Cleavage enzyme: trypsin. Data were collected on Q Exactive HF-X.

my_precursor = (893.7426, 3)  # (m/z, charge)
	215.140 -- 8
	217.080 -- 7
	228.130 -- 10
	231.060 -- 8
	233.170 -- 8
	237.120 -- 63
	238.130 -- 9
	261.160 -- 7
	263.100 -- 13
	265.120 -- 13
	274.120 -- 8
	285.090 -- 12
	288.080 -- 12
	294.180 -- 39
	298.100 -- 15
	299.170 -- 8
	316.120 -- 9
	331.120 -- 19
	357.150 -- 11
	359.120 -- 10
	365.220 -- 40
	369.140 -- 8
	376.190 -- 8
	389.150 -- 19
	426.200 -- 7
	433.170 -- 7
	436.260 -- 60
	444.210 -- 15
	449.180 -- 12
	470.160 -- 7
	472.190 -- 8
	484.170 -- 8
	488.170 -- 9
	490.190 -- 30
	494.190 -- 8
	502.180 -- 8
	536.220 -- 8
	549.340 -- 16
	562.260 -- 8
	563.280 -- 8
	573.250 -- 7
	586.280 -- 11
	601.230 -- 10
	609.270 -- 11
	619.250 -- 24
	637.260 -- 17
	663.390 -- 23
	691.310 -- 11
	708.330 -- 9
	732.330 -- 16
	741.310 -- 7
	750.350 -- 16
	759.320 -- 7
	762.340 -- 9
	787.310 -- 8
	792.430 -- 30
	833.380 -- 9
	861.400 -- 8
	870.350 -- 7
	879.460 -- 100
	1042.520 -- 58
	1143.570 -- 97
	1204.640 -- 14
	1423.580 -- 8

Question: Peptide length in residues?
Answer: Peptide length = 24 residues.

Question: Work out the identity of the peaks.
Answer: 215.140 internal IT; 231.060 internal DD; 261.160 internal FI; 265.120 internal TY; 274.120 internal SW; 294.180 y2; 299.170 internal NIA; 357.150 b3-H2O; 359.120 internal ADDG; 365.220 y3; 376.190 internal DFI; 389.150 internal SWD; 436.260 y4; 444.210 internal SENI; 449.180 internal WDF; 472.190 b4-H2O; 490.190 b4; 494.190 internal YSEN; 536.220 internal SWDF; 549.340 y5; 563.280 y10-H2O 2+; 609.270 a5; 619.250 b5-H2O; 637.260 b5; 663.390 y6; 732.330 b6-H2O; 750.350 b6; 792.430 y7; 879.460 y8; 1042.520 y9; 1143.570 y10; 1423.580 b13

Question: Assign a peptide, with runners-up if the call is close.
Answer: {"TSWDFIEGEADDGITYSENIAAFK": "99%"}

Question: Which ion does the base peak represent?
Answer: m/z 879.460 = y8; the last 8 residues (SENIAAFK), charge 1+.

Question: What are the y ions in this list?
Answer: y2, y3, y4, y5, y6, y7, y8, y9 and y10.

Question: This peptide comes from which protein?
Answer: 2-Hydroxyacid oxidase 2 (Hao2, Q07523), residues 20 to 43.